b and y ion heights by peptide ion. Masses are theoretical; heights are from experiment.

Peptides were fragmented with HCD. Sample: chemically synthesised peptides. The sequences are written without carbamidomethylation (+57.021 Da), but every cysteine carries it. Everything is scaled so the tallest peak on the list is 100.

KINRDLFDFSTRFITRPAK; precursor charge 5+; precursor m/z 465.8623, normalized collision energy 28
147.1128 29 y1
314.1823 12 b5(2+)
315.2027 8 y3
370.7243 8 b6(2+)
441.9226 100 y11(3+)
444.2585 17 b7(2+)
480.2649 21 y12(3+)
501.7720 54 b8(2+)
529.2877 17 y13(3+)
545.3300 21 y9(2+)
572.3515 12 y5
575.3062 8 b9(2+)
588.8460 92 y10(2+)
657.3584 4 y16(3+)
662.3802 63 y11(2+)
695.3727 33 y17(3+)
719.8937 100 y12(2+)
793.4279 21 y13(2+)

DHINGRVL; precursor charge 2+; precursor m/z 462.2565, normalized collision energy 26
132.1019 1 y1
253.0931 100 b2
347.1750 6 b6(2+)
366.1772 26 b3
396.7092 10 b7(2+)
404.7430 36 y7(2+)
444.2929 11 y4
480.2201 4 b4
558.3358 65 y5
671.4199 69 y6

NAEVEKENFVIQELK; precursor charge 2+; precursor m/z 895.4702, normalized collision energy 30
147.1128 29 y1
186.0873 86 b2
260.1969 46 y2
315.1299 100 b3
389.2395 29 y3
414.1983 37 b4
517.2980 46 y4
531.2485 5 b9(2+)
543.2409 15 b5
580.7828 13 b10(2+)
624.3533 17 y10(2+)
630.3821 38 y5
688.8746 7 y11(2+)
729.4505 21 y6
738.4089 30 y12(2+)
765.8754 13 b13(2+)
800.3785 21 b7
802.9302 30 y13(2+)
838.4487 13 y14(2+)
876.5189 7 y7
990.5618 31 y8
1061.4899 20 b9
1119.6045 54 y9
1160.5582 24 b10
1247.6995 45 y10
1273.6423 21 b11
1376.7421 50 y11
1475.8104 14 y12
1604.8530 6 y13

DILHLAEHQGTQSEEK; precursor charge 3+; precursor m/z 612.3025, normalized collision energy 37
147.1128 62 y1
229.1183 97 b2
240.1343 27 b4(2+)
276.1554 61 y2
342.2024 3 b3
405.1980 15 y3
465.2456 13 b8(2+)
479.2613 78 b4
492.2300 53 y4
522.2413 34 y9(2+)
529.2749 15 b9(2+)
557.7856 7 b10(2+)
586.7626 3 y10(2+)
592.3453 40 b5
620.2886 16 y5
622.2811 21 y11(2+)
663.3824 36 b6
672.3387 7 b12(2+)
678.8231 30 y12(2+)
721.3363 22 y6
747.3526 30 y13(2+)
778.3577 100 y7
780.3761 4 b14(2+)
792.4250 50 b7
803.8947 5 y14(2+)
906.4163 29 y8
929.4839 15 b8
1043.4752 24 y9
1172.5178 12 y10
1243.5549 26 y11
1356.6390 12 y12

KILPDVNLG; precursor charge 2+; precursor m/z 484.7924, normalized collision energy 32
189.1234 35 y2
242.1863 7 b2
303.1663 4 y3
355.2704 63 b3
390.7343 2 b7(2+)
447.2764 1 b8(2+)
567.3501 74 b5
614.3144 15 y6
666.4185 56 b6
727.3985 2 y7
780.4614 100 b7

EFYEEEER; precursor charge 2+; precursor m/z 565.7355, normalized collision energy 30
175.1190 15 y1
277.1183 20 b2
304.1616 21 y2
427.6800 11 y6(2+)
433.2041 31 y3
440.1816 1 b3
562.2467 86 y4
691.2893 92 y5
854.3527 100 y6
1001.4211 3 y7

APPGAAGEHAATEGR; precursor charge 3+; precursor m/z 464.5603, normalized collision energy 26
169.0972 12 b2
232.1404 2 y2
371.1855 1 y7(2+)
394.6879 1 b9(2+)
462.2307 2 y4
465.2456 8 b6
499.7361 3 y10(2+)
533.2678 3 y5
535.2547 4 y11(2+)
563.7654 7 y12(2+)
604.3049 5 y6
612.2918 100 y13(2+)
660.8182 3 y14(2+)
741.3638 3 y7
927.4279 3 y9

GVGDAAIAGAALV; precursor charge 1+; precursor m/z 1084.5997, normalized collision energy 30
329.1456 47 b4
400.1827 43 b5
471.2198 100 b6
584.3038 34 b7
655.3409 50 b8
712.3624 41 b9
783.3995 62 b10
854.4366 62 b11
967.5208 19 b12

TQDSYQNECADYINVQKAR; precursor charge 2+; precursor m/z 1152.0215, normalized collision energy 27
175.1190 24 y1
230.1135 28 b2
246.1561 39 y2
345.1405 22 b3
374.2510 35 y3
432.1725 20 b4
502.3096 69 y4
595.2358 13 b5
601.3780 25 y5
715.4210 100 y6
723.2944 23 b6
790.8779 10 y13(2+)
828.5050 40 y7
837.3373 12 b7
854.9072 24 y14(2+)
936.4389 21 y15(2+)
966.3799 30 b8
979.9549 78 y16(2+)
991.5684 98 y8
1037.4684 51 y17(2+)
1101.4977 20 y18(2+)
1106.5953 53 y9
1177.6324 47 y10
1312.4746 15 b11
1337.6631 73 y11
1466.7057 57 y12
1580.7485 80 y13
1588.6221 10 b13

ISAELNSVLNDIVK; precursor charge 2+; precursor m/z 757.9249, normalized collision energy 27
147.1128 10 y1
201.1234 14 b2
246.1812 11 y2
272.1605 7 b3
359.2653 5 y3
401.2031 53 b4
474.2922 8 y4
514.2871 12 b5
557.8270 4 y10(2+)
588.3351 23 y5
622.3483 3 y11(2+)
628.3301 8 b6
657.8668 6 y12(2+)
701.4192 55 y6
715.3621 4 b7
800.4876 27 y7
814.4305 4 b8
887.5197 53 y8
927.5146 2 b9
1001.5626 100 y9
1114.6466 53 y10
1156.5845 3 b11
1243.6892 21 y11
1269.6685 2 b12
1314.7263 19 y12
1401.7584 15 y13

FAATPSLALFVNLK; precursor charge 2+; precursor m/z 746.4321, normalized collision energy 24
147.1128 4 y1
219.1128 21 b2
290.1499 18 b3
374.2398 4 y3
391.1976 33 b4
473.3082 2 y4
551.3370 28 y10(2+)
601.8608 17 y11(2+)
620.3766 7 y5
637.3793 3 y12(2+)
688.3665 3 b7
733.4607 11 y6
804.4978 15 y7
917.5818 4 y8
1004.6139 5 y9
1101.6666 100 y10
1202.7144 11 y11
1273.7515 8 y12

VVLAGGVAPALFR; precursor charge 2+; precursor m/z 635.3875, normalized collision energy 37
175.1190 14 y1
199.1441 100 b2
312.2282 24 b3
322.1874 4 y2
337.7029 1 y6(2+)
383.2653 3 b4
435.2714 3 y3
497.3082 3 b6
506.3085 2 y4
603.3613 41 y5
674.3984 44 y6
773.4669 12 y7
830.4883 23 y8
887.5098 96 y9
958.5469 71 y10
1071.6310 34 y11

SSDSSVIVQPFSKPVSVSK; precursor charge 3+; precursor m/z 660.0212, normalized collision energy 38
147.1128 16 y1
175.0713 44 b2
234.1448 30 y2
290.0983 29 b3
333.2133 6 y3
377.1303 7 b4
420.2453 15 y4
464.1623 2 b5
489.7846 2 y9(2+)
538.3110 29 y10(2+)
616.3665 97 y6
708.4165 5 y13(2+)
744.4614 10 y7
831.4935 20 y8
978.5618 12 y9
1075.6146 100 y10
1203.6732 5 y11
1302.7416 7 y12

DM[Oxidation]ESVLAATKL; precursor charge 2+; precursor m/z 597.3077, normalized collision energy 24
132.1019 7 y1
260.1969 50 y2
263.0696 100 b2
361.2445 50 y3
392.1122 55 b3
432.2816 60 y4
479.1442 24 b4
503.3188 74 y5
531.7604 27 b10(2+)
539.7943 12 y10(2+)
578.2126 18 b5
616.4028 82 y6
691.2967 20 b6
715.4713 31 y7
762.3339 20 b7
802.5033 60 y8
833.3710 17 b8
931.5459 90 y9
934.4186 20 b9
1062.5135 3 b10